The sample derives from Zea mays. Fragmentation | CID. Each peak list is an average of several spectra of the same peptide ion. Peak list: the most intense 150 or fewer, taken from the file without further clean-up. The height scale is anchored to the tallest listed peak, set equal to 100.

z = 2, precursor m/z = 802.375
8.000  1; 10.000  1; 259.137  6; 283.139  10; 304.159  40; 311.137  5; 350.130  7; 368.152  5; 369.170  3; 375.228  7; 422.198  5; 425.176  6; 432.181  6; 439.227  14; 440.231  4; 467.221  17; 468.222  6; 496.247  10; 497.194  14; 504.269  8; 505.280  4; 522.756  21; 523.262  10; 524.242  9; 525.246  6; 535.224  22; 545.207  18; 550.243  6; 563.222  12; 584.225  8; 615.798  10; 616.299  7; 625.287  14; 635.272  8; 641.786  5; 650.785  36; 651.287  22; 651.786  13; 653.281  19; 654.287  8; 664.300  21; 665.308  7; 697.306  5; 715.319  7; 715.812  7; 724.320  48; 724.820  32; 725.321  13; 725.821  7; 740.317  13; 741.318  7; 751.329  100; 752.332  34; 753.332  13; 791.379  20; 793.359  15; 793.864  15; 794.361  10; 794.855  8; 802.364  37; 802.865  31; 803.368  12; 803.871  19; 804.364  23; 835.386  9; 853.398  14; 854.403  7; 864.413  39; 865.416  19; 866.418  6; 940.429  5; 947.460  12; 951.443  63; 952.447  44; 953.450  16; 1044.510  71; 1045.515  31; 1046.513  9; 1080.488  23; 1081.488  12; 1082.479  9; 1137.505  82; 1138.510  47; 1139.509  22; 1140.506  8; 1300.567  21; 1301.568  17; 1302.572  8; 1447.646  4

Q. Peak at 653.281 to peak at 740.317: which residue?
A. The gap comes to 87.036. The residue that fits is serine (S), residue mass 87.032.

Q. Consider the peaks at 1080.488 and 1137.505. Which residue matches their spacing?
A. With a residue mass of 57.021, glycine (G) matches the gap of 57.017.

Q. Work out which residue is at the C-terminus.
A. R = arginine.

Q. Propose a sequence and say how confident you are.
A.
1. GVFYGESLSC(cam)ETVR, probability 99%

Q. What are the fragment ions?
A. [(283.139, "internal-FY-CO"), (304.159, "b3"), (311.137, "internal-FY"), (350.130, "internal-YGE"), (368.152, "internal-FYG"), (375.228, "y3"), (439.227, "a4"), (440.231, "a4 M+1"), (467.221, "b4"), (468.222, "b4 M+1"), (496.247, "a5"), (497.194, "internal-FYGE"), (504.269, "y4"), (505.280, "y4 M+1"), (524.242, "b5"), (525.246, "b5 M+1"), (625.287, "a6"), (635.272, "b6-H2O"), (641.786, "y11-H2O++"), (650.785, "y11++"), (651.287, "y11++ M+1"), (651.786, "y11++ M+2"), (653.281, "b6"), (654.287, "b6 M+1"), (664.300, "y5"), (665.308, "y5 M+1"), (715.319, "y12-H2O++"), (715.812, "y12-NH3++"), (724.320, "y12++"), (724.820, "y12++ M+1"), (725.321, "y12++ M+2"), (725.821, "y12++ M+3"), (740.317, "b7"), (741.318, "b7 M+1"), (751.329, "y6"), (752.332, "y6 M+1"), (753.332, "y6 M+2"), (793.359, "p-H2O++"), (793.864, "p-H2O++ M+1"), (794.361, "p-H2O++ M+2"), (794.855, "p-H2O++ M+3"), (802.364, "p++"), (802.865, "p++ M+1"), (803.368, "p++ M+2"), (803.871, "p++ M+3"), (835.386, "b8-H2O"), (853.398, "b8"), (854.403, "b8 M+1"), (864.413, "y7"), (865.416, "y7 M+1"), (866.418, "y7 M+2"), (940.429, "b9"), (951.443, "y8"), (952.447, "y8 M+1"), (953.450, "y8 M+2"), (1080.488, "y9"), (1081.488, "y9 M+1"), (1082.479, "y9 M+2"), (1137.505, "y10"), (1138.510, "y10 M+1"), (1139.509, "y10 M+2"), (1140.506, "y10 M+3"), (1300.567, "y11"), (1301.568, "y11 M+1"), (1302.572, "y11 M+2"), (1447.646, "y12")]

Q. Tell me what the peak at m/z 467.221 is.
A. m/z 467.221 is identified as b4, representing the first 4 residues (GVFY), charge 1+.

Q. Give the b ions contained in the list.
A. b3, b4, b5, b6, b7, b8 and b9.

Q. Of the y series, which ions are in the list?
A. y3, y4, y5, y6, y7, y8, y9, y10, y11 and y12.